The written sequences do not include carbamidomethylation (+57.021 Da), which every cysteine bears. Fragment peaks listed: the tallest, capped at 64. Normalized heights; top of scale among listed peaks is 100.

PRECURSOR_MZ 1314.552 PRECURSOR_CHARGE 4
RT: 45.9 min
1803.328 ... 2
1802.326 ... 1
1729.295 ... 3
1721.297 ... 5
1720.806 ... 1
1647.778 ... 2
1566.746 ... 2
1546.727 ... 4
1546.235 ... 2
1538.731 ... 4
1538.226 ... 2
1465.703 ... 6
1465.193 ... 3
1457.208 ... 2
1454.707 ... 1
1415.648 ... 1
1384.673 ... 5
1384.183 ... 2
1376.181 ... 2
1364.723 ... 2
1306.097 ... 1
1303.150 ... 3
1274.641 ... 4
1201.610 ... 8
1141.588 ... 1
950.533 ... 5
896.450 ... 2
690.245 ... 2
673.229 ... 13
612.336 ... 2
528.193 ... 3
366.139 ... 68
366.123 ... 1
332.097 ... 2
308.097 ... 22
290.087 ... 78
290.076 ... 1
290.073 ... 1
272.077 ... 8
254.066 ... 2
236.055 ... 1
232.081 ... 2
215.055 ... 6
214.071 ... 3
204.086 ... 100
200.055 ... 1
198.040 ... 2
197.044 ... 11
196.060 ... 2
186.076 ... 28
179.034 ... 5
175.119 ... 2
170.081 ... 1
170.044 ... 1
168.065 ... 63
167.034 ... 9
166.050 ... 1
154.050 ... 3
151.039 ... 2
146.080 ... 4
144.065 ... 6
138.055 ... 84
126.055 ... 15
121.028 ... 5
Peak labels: [(175.12, "y1 +R"), (612.34, "b6"), (950.53, "b9 +PQL"), (1364.72, "b13"), (138.06, "ox HexNAc fragment"), (144.07, "ox HexNAc fragment"), (168.07, "ox HexNAc-2H2O"), (186.08, "ox HexNAc-H2O"), (204.09, "ox HexNAc"), (290.09, "ox NeuGc-H2O"), (308.10, "ox NeuGc"), (366.14, "ox HexHexNAc"), (528.19, "ox Hex2HexNAc"), (1201.61, "Y1²⁺"), (1274.64, "Y1+Fuc²⁺"), (1303.15, "Y2²⁺"), (1376.18, "Y2+Fuc²⁺"), (1384.18, "Y3²⁺"), (1465.19, "Y4²⁺"), (1546.24, "Y5²⁺"), (1384.67, "Y3²⁺ iso1"), (1465.70, "Y4²⁺ iso1"), (1546.73, "Y5²⁺ iso1")]
Putative IDs:
- LQEGALPQLPPGYPPHSGAN[Glycan:HexNAc5Hex6Fuc1NeuGc3]R picked at isotope +1	high, 90%
Modifications: an N-glycan of composition HexNAc5Hex6Fuc1NeuGc3 on N20
Monoisotopic mass: 5253.1660 Da
Explained intensity: 79%
Bond coverage: 4 of 20
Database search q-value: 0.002
Observed mass: 5254.179 Da (M+1 peak)

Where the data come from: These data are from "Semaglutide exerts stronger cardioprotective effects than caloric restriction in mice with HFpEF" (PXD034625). Organism(s): Mus musculus. The sample: material: blood plasma. Protease: trypsin. How were the ions fragmented? By HCD.